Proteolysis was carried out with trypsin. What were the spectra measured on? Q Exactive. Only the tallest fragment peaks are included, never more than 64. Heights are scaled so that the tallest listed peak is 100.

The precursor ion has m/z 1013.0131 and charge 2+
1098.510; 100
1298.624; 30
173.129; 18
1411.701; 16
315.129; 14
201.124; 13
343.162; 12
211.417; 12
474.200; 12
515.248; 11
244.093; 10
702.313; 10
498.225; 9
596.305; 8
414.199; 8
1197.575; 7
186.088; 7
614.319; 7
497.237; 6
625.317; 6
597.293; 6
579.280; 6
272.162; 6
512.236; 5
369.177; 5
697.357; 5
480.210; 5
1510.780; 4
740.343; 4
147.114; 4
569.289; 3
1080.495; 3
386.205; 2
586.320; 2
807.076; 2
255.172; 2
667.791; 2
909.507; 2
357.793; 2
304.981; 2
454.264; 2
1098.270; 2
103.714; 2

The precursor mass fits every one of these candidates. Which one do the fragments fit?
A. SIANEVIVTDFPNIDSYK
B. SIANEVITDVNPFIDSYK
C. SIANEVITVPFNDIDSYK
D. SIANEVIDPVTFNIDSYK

Candidate C. Matched b and y ions per candidate: 12 for A, 12 for B, 14 for C and 11 for D.

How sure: very high
Peak annotations:
  147.114 y(1)+
  512.236 y(4)+
  625.317 y(5)+
  740.343 y(6)+
  1098.510 y(9)+
  1197.575 y(10)+
  1298.624 y(11)+
  1411.701 y(12)+
  1510.780 y(13)+
  201.124 b(2)+
  272.162 b(3)+
  386.205 b(4)+
  515.248 b(5)+
  614.319 b(6)+
  1080.495 y(9)-H2O+
  697.357 y(12)-H2O++
  369.177 b(4)-NH3+
  497.237 b(5)-H2O+
  498.225 b(5)-NH3+
  596.305 b(6)-H2O+
  597.293 b(6)-NH3+
  909.507 b(9)-H2O+
  173.129 a(2)+
  586.320 a(6)+
  186.088 internal AN
  244.093 internal NE
  315.129 internal ANE
  343.162 internal NEV
  414.199 internal ANEV
  474.200 internal PFND
  702.313 internal PFNDID